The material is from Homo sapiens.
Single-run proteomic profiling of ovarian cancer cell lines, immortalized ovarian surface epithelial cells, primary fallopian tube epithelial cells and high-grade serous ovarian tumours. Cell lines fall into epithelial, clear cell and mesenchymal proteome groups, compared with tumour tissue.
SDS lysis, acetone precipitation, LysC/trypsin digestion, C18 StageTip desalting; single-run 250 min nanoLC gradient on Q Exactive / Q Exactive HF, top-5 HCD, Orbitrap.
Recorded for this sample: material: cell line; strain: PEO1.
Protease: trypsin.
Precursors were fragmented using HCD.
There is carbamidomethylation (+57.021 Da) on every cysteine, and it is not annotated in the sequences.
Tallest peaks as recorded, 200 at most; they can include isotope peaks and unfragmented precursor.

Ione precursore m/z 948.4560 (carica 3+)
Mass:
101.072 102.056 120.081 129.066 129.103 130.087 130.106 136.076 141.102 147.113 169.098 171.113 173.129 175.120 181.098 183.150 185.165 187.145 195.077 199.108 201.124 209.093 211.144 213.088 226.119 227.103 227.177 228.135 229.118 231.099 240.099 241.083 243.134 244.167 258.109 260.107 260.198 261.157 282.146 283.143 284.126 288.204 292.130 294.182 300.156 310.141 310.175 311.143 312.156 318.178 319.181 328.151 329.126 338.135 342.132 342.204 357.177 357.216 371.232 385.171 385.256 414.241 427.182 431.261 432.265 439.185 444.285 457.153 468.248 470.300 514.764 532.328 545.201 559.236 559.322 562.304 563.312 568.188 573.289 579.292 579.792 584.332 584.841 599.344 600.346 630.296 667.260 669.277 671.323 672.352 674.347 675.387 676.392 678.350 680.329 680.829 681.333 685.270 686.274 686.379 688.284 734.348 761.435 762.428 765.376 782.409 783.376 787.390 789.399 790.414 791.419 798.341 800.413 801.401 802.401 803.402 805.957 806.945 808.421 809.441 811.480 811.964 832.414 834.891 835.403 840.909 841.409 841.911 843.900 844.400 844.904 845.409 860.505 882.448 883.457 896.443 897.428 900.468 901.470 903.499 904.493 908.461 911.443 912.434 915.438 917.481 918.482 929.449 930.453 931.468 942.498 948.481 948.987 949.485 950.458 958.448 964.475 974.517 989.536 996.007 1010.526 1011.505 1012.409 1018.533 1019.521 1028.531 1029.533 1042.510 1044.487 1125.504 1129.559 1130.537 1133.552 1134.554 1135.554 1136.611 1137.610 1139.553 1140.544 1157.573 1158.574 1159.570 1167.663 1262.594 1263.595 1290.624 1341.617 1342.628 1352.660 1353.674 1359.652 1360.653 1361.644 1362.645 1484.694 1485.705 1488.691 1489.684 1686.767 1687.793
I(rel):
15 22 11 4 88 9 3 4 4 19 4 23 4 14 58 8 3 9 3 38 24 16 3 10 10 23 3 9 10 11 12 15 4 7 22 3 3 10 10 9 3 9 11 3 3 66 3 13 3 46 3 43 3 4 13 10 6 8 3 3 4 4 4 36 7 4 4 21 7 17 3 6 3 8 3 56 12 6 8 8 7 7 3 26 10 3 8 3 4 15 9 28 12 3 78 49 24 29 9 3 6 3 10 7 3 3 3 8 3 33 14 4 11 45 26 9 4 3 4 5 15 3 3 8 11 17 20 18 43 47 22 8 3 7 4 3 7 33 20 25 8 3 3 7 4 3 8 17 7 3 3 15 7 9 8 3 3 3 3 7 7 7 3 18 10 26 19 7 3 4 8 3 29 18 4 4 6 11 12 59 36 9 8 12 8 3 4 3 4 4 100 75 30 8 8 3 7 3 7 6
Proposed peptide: DLKIESDVQEPTEPEDDLDIMLGNK
ID confidence: almost certain, 99%
PTMs: none
Bonds covered: 22 of 24
Protein: Eukaryotic translation initiation factor 2 subunit 2 (EIF2S2, P20042)
Position in protein: 100-124
Organism: Homo sapiens
Neutral mass: 2842.346 Da
Assignments: imm. Q (101.072); imm. E (102.056); y1-H2O+ (129.103); y1-NH3+ (130.087); y1-H2O+ 13C (130.106); y1+ (147.113); int. LG (171.113); int. PT-H2O (181.098); int. PT (199.108); a2+ (201.124); int. EP-H2O (209.093); int. TE-H2O (213.088); int. EP (227.103); int. VQ (228.135); b2+ (229.118); int. TE (231.099); int. QE-H2O (240.099); int. IE (243.134); int. QE (258.109); y2+ (261.157); int. EPT-H2O (310.141); int. EPT-H2O 13C (311.143); y3+ (318.178); y3+ 13C (319.181); int. EPT (328.151); int. PED (342.132); int. LDI (342.204); int. VQE (357.177); b3+ (357.216); int. KIE (371.232); y4-NH3+ (414.241); y4+ (431.261); y4+ 13C (432.265); b4+ (470.300); b9++ (514.764); y5+ (562.304); y5+ 13C (563.312); b10++ (579.292); b10++ 13C (579.792); b5+ (599.344); b5+ 13C (600.346); int. PTEPED (669.277); y12-H2O++ (671.323); y6+ (675.387); y6+ 13C (676.392); y12++ (680.329); y12++ 13C (680.829); y12++ 13C2 (681.333); int. PEDDLD (685.270); int. PEDDLD 13C (686.274); b6+ (686.379); b13-NH3++ (734.348); y7+ (790.414); y7+ 13C (791.419); b7+ (801.401); b7+ 13C (802.401); b7+ 13C2 (803.402); y15-H2O++ (834.891); y15++ (843.900); y15++ 13C (844.400); y15++ 13C2 (844.904); y15++ 13C3 (845.409); b8+ (900.468); b8+ 13C (901.470); y8+ (903.499); b9-H2O+ (1010.526); b9-NH3+ (1011.505); y9+ (1018.533); b9+ (1028.531); b9+ 13C (1029.533); y10+ (1133.552); y10+ 13C (1134.554); y10+ 13C2 (1135.554); b10-H2O+ (1139.553); b10-NH3+ (1140.544); b10+ (1157.573); b10+ 13C (1158.574); b10+ 13C2 (1159.570); y11+ (1262.594); y11+ 13C (1263.595); y12+ (1359.652); y12+ 13C (1360.653); y13+ (1488.691); y13+ 13C (1489.684)